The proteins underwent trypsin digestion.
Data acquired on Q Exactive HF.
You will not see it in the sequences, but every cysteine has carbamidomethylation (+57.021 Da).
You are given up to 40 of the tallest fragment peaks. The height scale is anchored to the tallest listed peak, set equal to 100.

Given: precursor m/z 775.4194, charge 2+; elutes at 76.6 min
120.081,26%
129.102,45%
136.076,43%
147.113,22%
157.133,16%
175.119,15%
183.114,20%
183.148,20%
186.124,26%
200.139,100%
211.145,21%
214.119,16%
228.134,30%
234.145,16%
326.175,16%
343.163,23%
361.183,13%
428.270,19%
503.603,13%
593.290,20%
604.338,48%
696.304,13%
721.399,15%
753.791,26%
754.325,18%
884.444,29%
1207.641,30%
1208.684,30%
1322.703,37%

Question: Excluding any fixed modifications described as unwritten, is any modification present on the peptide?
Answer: No, nothing to report.

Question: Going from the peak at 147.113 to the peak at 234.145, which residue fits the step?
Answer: The step is 87.032; serine (S) has residue mass 87.032 and matches it.

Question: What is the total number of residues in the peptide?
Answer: 13 residues in total.

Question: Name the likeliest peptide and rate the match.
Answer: NIDPLIYKDIMSK
Confidence: confident

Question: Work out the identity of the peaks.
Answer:
  129.10 y1-H2O
  136.08 imm(Y)
  147.11 y1
  183.15 internal PL-CO
  200.14 a2
  211.15 internal PL
  228.13 b2
  234.15 y2
  343.16 b3
  593.29 y5
  604.34 y10^2
  721.40 y6
  884.44 y7
  1322.70 y11